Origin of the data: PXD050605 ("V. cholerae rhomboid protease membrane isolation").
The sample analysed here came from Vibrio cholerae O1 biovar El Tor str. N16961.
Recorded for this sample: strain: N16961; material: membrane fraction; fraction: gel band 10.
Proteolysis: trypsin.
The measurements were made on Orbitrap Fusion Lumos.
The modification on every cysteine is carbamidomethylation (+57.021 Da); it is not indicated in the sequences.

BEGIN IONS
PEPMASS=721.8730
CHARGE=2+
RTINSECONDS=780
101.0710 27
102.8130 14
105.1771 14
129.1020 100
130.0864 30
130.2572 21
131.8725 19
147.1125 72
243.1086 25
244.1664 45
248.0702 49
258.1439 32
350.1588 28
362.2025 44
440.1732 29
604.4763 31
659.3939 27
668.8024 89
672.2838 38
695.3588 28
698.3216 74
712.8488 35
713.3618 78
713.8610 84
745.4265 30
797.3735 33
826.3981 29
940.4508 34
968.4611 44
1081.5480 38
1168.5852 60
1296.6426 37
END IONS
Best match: NQSRPDVGNLSQK
Confidence: 99%
PTMs: none
Chemical formula: C58H99N21O22
Calculated mass: 1441.7274 Da
Backbone bonds with an ion: 6 of 12
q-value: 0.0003
Protein match: ATP-dependent ubiquitin transferase-like protein Cap2 (cap2, Q9KVG6)
Measured neutral mass: 1441.731 Da
Identified fragments: 147.1125 -> y1 +K, 362.2025 -> y3 +SQ, 745.4265 -> y7, 243.1086 -> b2 +NQ, 698.3216 -> b6, 968.4611 -> b9 +VGN, 1081.5480 -> b10 +L, 1168.5852 -> b11 +S, 1296.6426 -> b12 +Q, 129.1020 -> y1-H2O, 130.0864 -> y1-NH3, 258.1439 -> y2-NH3, 713.3618 -> parent-NH3^2, 101.0710 -> imm Q, 713.8610 -> parent-NH3^2+i